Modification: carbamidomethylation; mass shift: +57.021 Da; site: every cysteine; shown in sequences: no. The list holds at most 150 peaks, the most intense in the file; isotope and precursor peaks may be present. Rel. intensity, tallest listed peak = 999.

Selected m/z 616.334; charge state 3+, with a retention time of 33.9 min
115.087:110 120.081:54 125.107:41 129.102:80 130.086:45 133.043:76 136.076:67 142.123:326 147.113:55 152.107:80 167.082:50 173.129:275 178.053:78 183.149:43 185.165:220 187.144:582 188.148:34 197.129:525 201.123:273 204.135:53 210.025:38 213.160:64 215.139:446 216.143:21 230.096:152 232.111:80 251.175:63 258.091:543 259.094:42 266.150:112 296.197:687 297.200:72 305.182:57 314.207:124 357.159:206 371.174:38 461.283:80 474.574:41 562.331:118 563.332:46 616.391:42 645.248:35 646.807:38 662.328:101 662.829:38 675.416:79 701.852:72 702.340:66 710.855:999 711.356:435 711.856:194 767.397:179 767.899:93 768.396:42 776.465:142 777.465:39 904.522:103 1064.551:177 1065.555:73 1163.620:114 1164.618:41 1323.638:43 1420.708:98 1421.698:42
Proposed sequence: ITVLPCVCQTITRTGK, probability 99%
Modified residues: only the fixed ones; Calculated mass: 1845.9805 Da; Matched intensity: 86%; Neutral mass: 1845.980 Da
Peak labels:
| m/z | ion |
|---|---|
| 710.855 | y12++ |
| 296.197 | b3-H2O |
| 187.144 | a2 |
| 258.091 | int(PC) |
| 197.129 | b2-H2O |
| 215.139 | b2 |
| 711.356 | y12++ isotope |
| 173.129 | int(TV-CO) |
| 201.123 | int(TV) |
| 185.165 | int(VL-CO) |
| 357.159 | int(PCV) |
| 711.856 | y12++ 2nd isotope |
| 767.397 | y13++ |
| 1064.551 | y9 |
| 230.096 | int(PC-CO) |
| 776.465 | y7 |
| 314.207 | b3 |
| 562.331 | y5 |
| 1163.620 | y10 |
| 904.522 | y8 |
| 662.328 | y11++ |
| 1420.708 | y12 |
| 767.899 | y13++ isotope |
| 461.283 | y4 |
| 129.102 | y1-H2O |
| 675.416 | y6 |
| 133.043 | imm C(cam) |
| 1065.555 | y9 isotope |
| 701.852 | y12-H2O++ |
| 297.200 | b3-H2O isotope |
| 702.340 | y12-NH3++ |
| 213.160 | int(VL) |
| 305.182 | y3 |
| 147.113 | y1 |
| 204.135 | y2 |
| 563.332 | y5 isotope |
| 130.086 | y1-NH3 |
| 259.094 | int(PC) isotope |
| 768.396 | y13++ 2nd isotope |
| 1164.618 | y10 isotope |
| 777.465 | y7 isotope |
| 662.829 | y11++ isotope |
| 371.174 | int(LPC) |
| 645.248 | int(PCVCQ) |
| 188.148 | a2 isotope |
| 216.143 | b2 isotope |

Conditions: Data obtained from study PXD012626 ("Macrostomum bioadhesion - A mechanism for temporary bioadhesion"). Organism: Macrostomum lignano. Sample conditions: strain: DV1; material: adhesive footprints. The sample was digested using trypsin. Fragmentation: HCD; instrument: Q Exactive.